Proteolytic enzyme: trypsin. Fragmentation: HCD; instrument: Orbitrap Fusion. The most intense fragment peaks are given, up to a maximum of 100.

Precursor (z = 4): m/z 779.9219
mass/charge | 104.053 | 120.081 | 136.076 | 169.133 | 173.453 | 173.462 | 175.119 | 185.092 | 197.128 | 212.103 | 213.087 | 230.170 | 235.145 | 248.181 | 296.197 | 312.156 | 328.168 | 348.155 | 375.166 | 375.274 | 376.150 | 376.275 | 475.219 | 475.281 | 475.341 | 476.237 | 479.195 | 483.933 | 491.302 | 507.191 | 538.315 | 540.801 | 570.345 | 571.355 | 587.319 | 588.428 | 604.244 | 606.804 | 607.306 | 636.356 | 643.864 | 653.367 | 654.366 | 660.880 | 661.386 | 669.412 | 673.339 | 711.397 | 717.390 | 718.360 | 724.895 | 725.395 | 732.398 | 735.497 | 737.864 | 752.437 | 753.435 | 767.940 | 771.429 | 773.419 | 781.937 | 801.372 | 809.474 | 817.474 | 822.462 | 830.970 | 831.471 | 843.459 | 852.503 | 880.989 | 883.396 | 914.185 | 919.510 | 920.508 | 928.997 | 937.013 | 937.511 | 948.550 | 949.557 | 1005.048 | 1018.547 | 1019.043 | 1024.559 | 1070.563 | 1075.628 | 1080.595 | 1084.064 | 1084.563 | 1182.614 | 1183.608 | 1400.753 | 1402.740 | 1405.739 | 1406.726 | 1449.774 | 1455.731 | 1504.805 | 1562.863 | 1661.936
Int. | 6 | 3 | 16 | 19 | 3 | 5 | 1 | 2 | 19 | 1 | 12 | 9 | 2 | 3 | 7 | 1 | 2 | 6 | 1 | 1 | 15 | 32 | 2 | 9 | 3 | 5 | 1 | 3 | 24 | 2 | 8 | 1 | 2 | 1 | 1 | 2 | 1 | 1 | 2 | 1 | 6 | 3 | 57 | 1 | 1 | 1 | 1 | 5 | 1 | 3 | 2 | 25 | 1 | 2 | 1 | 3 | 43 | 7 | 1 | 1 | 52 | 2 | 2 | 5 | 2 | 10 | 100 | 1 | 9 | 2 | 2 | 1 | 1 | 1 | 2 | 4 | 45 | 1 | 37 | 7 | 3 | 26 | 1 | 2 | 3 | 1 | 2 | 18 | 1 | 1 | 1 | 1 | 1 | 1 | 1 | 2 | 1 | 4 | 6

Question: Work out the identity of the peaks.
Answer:
- y1+, 376.275
- y2+, 491.302
- y3+, 654.366
- y4+, 753.435
- y5+, 852.503
- y6+, 949.557
- y6++, 475.281
- y7+, 1080.595
- y7++, 540.801
- y10+, 1455.731
- y17+++, 843.459
- b2+, 476.237
- b4+, 718.360
- b5+, 1075.628
- b5++, 538.315
- b7++, 643.864
- b8+, 1449.774
- b8++, 725.395
- b9+, 1562.863
- b9++, 781.937
- b10+, 1661.936
- b10++, 831.471
- b12++, 937.511
- b13++, 1019.043
- b14++, 1084.563
- b16++, 1182.614
- y3-H2O+, 636.356
- b9-NH3++, 773.419
- b10-H2O++, 822.462
- b12-NH3++, 928.997
- int. VP-CO, 169.133
- int. PD-CO, 185.092
- int. VP, 197.128
- int. PN, 212.103
- int. PD, 213.087
- int. PVV, 296.197
- int. VPD, 312.156
- int. MPV, 328.168
- int. PNY, 375.166
- int. PDY, 376.150
- int. VPDY, 475.219
- int. PDYM, 507.191
- int. PNYIV, 587.319
- int. PDYMP, 604.244
- M immonium, 104.053
- Y immonium, 136.076
- intact tag, 230.170

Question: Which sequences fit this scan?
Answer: [TMT6plex]-MDLEK[TMT6plex]PNYIVPDYMPVVYDK[TMT6plex]
Match probability: 0.99
Alternatives: none close

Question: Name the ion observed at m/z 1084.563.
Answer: m/z 1084.563 = b14++; the first 14 residues (MDLEKPNYIVPDYM), charge 2+.